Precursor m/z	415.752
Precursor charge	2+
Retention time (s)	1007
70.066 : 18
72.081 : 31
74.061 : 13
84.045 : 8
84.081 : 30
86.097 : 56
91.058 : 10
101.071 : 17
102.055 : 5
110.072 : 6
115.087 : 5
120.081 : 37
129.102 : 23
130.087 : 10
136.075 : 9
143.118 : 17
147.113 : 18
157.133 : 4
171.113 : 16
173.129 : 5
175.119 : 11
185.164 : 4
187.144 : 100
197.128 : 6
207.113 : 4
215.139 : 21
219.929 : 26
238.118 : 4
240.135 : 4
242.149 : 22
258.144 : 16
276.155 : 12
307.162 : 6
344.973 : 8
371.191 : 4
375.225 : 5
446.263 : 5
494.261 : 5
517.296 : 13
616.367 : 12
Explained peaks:
m/z 147.113: y1 +K
m/z 276.155: y2 +E
m/z 375.225: y3 +V
m/z 446.263: y4 +A
m/z 517.296: y5 +A
m/z 616.367: y6 +V
m/z 215.139: b2 +TL
m/z 129.102: y1-18
m/z 130.087: y1-17
m/z 258.144: y2-18
m/z 197.128: b2-18
m/z 74.061: a1
m/z 187.144: a2
m/z 143.118: internal VA-28
m/z 171.113: internal VA
m/z 242.149: internal VAA
m/z 371.191: internal AAVE
m/z 72.081: imm. V
m/z 84.045: imm. E-18
m/z 84.081: imm. K-17
m/z 86.097: imm. L/I
m/z 102.055: imm. E
Suggested sequence: TLVAAVEK
Est. probability: 0.99
Competing matches: none in contention
Mods: none
Formula: C37H67N9O12
Intensity explained: 71%
Source protein: Cell division control protein 4 (CDC4, P07834)
Species: Saccharomyces cerevisiae
Measured neutral mass: 829.489 Da

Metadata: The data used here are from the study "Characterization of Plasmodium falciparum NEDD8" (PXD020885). Organism: Saccharomyces cerevisiae. Recorded for this sample: strain: BY4741; material: anti-HA immunoprecipitate of cell lysate; genotype: rub1 deletion expressing HA-tagged P. falciparum NEDD8; treatment: anti-HA immunoprecipitation; medium: YPD; extract: in-gel tryptic digest. Proteins were cut into peptides with trypsin. Instrument: Q Exactive HF, HCD.